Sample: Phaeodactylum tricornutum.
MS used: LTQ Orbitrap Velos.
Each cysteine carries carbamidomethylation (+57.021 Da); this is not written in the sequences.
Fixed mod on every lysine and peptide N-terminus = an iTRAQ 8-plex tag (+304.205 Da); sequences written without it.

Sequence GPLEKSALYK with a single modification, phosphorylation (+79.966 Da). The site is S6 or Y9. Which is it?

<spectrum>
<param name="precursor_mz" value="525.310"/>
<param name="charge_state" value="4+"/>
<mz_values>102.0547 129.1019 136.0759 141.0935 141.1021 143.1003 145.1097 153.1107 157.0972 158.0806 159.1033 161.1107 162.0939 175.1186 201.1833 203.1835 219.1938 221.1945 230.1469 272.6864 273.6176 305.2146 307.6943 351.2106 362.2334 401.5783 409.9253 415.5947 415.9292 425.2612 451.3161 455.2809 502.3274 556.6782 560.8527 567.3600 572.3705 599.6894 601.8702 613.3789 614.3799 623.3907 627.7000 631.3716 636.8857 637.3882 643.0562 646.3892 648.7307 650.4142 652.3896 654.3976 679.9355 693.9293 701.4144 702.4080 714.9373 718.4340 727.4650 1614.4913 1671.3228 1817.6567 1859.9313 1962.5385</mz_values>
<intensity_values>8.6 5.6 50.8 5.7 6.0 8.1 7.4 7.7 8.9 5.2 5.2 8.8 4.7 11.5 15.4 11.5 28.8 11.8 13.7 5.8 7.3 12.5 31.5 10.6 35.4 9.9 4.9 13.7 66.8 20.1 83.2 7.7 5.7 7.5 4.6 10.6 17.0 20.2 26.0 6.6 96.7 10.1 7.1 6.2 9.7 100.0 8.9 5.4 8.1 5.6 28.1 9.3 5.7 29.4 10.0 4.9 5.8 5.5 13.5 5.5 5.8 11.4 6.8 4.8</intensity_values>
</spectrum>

The modification must be on S6, not on Y9, to fit y2 2+ at 307.6943, y2 at 614.3799 and y3 at 727.4650. The modification lies on S6, hence GPLEKS[Phospho]ALYK.

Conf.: 99%
Assignments:
* 637.39 = b7-H3PO4 2+
* 614.38 = y2
* 451.32 = y1
* 136.08 = imm(Y)
* 362.23 = b1
* 307.69 = y2 2+
* 693.93 = b8-H3PO4 2+
* 601.87 = b6-H3PO4 2+
* 572.37 = b3
* 727.47 = y3
* 305.21 = intact tag
* 567.36 = b5 2+
* 701.41 = b4
* 102.05 = imm(E)
* 714.94 = y7-H3PO4 2+
* 650.41 = y6-H3PO4 2+
* 702.41 = b4 M+1